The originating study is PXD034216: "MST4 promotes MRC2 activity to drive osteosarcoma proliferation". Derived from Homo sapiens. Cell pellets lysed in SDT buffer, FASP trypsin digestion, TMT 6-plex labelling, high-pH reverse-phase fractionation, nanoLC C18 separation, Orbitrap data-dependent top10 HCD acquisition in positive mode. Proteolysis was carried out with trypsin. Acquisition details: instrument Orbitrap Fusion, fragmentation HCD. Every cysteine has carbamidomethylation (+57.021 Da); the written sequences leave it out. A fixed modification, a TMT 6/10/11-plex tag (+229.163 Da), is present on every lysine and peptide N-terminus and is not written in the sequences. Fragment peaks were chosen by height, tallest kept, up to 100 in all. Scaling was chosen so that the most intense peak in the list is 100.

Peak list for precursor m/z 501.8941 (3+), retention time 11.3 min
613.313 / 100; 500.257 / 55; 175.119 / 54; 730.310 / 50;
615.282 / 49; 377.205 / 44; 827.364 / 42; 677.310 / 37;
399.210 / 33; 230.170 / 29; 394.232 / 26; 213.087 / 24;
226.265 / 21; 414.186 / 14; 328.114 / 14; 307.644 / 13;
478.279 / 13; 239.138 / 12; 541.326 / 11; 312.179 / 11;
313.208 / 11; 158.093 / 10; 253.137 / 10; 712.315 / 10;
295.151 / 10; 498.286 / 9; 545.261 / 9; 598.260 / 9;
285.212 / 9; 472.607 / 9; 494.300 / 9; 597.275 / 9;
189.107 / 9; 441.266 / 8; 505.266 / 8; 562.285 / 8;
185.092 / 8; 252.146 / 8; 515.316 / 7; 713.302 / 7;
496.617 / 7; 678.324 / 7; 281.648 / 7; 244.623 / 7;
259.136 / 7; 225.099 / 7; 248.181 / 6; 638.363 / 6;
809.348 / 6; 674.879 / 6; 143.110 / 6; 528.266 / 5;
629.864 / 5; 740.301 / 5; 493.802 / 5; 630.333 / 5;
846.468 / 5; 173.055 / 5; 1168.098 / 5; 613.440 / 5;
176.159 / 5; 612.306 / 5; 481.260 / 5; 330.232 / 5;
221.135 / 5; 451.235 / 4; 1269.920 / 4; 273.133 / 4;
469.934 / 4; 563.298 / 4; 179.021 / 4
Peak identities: 175.119 = y_1; 312.179 = y_2; 399.210 = y_3; 500.257 = y_4; 615.282 = y_5; 730.310 = y_6; 827.364 = y_7; 414.186 = y_7(2+); 377.205 = b_1; 505.266 = b_2; 562.285 = b_3; 677.310 = b_4; 158.093 = y_1-NH3; 295.151 = y_2-NH3; 597.275 = y_5-H2O; 598.260 = y_5-NH3; 809.348 = y_7-H2O; 441.266 = b_2-CH4SO; 498.286 = b_3-CH4SO; 545.261 = b_3-NH3; 613.313 = b_4-CH4SO; 173.055 = int(GD); 185.092 = int(DP-CO); 213.087 = int(DP); 225.099 = int(SH); 328.114 = int(DPD); 230.170 = cleaved tag
Ranking: {"M[Oxidation]QGDPDDTSHR": "99%"}
Chemical formula: C56[13C]4H95N18[15N]O24S | Mass error: -1.2 ppm | Matched intensity: 67% | Backbone bonds with an ion: 10 of 10 | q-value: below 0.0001 | Species: Homo sapiens